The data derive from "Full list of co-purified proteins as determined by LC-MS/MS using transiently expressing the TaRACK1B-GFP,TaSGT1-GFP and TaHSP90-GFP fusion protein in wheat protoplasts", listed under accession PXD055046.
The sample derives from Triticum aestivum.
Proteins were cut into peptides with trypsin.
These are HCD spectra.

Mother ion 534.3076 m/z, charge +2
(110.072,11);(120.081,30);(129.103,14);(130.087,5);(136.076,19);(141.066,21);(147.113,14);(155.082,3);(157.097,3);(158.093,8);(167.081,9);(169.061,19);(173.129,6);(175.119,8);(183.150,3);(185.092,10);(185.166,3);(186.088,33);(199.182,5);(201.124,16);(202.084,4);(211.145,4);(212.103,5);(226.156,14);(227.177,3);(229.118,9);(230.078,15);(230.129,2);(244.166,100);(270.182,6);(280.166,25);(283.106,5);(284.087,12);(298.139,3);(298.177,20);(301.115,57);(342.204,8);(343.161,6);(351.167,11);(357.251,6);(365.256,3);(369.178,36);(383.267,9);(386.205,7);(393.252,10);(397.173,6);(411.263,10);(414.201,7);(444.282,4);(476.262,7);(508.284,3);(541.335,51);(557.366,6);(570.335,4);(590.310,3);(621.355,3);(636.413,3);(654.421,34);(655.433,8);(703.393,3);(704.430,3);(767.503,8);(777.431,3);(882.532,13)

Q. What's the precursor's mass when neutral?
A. 1066.601 Da, from (m/z − 1.00728) × 2.

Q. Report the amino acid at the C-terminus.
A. Lysine (K).

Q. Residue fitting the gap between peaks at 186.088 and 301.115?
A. Measured gap 115.027 versus residue mass 115.027: a match to aspartate (D).

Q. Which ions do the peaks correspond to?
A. 244.166 y2, 301.115 b3, 541.335 y5, 654.421 y6, 186.088 b2, 280.166 int LPS-H2O, 298.177 int LPS, 169.061 b2-NH3, 201.124 int SI, 230.078 int ND, 147.113 y1, 226.156 y2-H2O, 129.103 y1-H2O, 882.532 y8, 284.087 b3-NH3, 185.092 int PS, 411.263 int ILPS, 229.118 int DI, 167.081 int PS-H2O, 158.093 a2, 767.503 y7, 342.204 int DIL, 386.205 a4, 414.201 b4, 357.251 y3, 173.129 int SI-CO, 343.161 int NDI, 397.173 b4-NH3, 283.106 b3-H2O, 199.182 int IL-CO, 130.087 y1-NH3, 211.145 int LP, 444.282 y4, 202.084 int ND-CO, 227.177 int IL, 183.150 int LP-CO, 636.413 y6-H2O, 157.097 int PS-CO

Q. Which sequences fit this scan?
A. ANDILPSIPK
Estimated confidence: 99%
Could also be: none in contention